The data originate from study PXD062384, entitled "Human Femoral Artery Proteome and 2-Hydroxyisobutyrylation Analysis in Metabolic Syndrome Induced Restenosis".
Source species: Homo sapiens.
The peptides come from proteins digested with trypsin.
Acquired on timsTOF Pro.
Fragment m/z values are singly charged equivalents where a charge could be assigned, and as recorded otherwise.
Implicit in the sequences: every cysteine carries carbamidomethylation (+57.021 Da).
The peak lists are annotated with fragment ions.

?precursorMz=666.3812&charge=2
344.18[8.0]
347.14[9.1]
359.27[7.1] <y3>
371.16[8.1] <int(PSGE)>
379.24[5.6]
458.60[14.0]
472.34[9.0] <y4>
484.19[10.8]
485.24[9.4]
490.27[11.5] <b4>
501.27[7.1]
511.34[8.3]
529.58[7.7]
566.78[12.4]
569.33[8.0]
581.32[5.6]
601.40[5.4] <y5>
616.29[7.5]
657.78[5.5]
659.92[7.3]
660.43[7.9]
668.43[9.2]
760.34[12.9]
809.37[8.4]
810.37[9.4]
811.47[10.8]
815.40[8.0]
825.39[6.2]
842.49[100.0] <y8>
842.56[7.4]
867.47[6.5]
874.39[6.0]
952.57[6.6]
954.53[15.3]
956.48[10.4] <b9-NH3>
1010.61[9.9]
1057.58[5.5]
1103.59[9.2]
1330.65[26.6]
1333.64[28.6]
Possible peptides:
- FTIQPSGELLVK [fairly confident]
Formula: C62H102N14O18 | Matched intensity: 32% | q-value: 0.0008 | Protein: Hemicentin-2 (HMCN2, Q8NDA2) | Organism: Homo sapiens | Observed mass: 1330.748 Da | Residues whose order the peaks leave open: F1-Q4, P5-G7, L10-K12